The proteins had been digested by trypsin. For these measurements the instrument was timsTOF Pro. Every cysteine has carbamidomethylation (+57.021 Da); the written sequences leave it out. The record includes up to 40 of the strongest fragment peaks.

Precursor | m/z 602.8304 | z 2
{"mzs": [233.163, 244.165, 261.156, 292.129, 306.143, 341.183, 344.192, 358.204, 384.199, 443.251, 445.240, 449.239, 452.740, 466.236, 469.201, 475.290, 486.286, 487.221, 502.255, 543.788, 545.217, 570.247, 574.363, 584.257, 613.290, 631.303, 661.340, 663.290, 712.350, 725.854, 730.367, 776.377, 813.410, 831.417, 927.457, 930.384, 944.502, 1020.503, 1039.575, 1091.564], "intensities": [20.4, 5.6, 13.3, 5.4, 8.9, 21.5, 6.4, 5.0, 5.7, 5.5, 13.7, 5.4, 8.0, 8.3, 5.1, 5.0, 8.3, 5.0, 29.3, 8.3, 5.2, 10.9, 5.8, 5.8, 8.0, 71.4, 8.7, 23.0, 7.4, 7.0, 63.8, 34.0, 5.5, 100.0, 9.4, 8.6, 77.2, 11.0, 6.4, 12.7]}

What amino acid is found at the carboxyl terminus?
Residue: lysine (K).

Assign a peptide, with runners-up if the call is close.
LFLTVEGSNPK
P(correct): 99%

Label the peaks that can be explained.
831.42 is y8+ | 944.50 is y9+ | 631.30 is y6+ | 730.37 is y7+ | 502.26 is y5+ | 341.18 is y3-NH3+ | 233.16 is a2+ | 445.24 is y4+ | 261.16 is b2+ | 1091.56 is y10+ | 613.29 is y6-H2O+ | 712.35 is y7-H2O+ | 574.36 is b5+ | 244.17 is y2+ | 813.41 is y8-H2O+ | 443.25 is int. LTVE | 358.20 is y3+ | 475.29 is b4+

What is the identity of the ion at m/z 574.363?
m/z 574.363, ion b5+, the first 5 residues (LFLTV), charge 1+.

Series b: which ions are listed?
b2, b4 and b5.

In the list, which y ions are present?
y2, y3, y4, y5, y6, y7, y8, y9 and y10.

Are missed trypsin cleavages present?
Zero.